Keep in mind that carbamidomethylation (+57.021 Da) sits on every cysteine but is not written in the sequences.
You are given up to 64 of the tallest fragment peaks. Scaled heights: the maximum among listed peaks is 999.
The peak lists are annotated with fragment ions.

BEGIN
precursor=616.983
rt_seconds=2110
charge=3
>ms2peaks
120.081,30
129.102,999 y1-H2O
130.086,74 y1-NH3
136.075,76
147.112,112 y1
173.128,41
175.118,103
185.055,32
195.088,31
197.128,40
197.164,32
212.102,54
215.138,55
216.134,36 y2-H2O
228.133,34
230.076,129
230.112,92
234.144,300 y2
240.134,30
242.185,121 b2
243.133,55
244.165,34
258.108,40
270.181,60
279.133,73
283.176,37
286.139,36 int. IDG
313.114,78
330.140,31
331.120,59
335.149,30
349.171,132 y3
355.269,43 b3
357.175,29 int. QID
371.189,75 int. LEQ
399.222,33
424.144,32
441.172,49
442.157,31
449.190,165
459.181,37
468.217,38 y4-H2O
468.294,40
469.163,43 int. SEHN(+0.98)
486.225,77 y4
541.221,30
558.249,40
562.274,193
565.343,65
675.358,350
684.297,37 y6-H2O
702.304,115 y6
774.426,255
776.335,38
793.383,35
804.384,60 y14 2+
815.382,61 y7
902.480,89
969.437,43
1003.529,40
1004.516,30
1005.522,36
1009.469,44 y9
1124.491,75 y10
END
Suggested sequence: LKLEQIDGHISEHN(+0.98)SK
ID confidence: 0.99
Modified residues: deamidation on N14; Calculated monoisotopic mass: 1847.9377 Da; Cleavages seen: 10 of 15; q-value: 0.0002; Source protein: Structural maintenance of chromosomes protein 4 (Smc4, Q8CG47); Residues: 1014-1029; Taxon: Mus musculus; Order taken from the database: L1-K2, E4-I6, G8-H9, S11-E12

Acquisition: The sample under study is from Mus musculus. Experimental condition: material: male germ cells; fraction: fraction 1. Enzyme: trypsin. The spectra come from Q Exactive HF, and fragmentation was by HCD.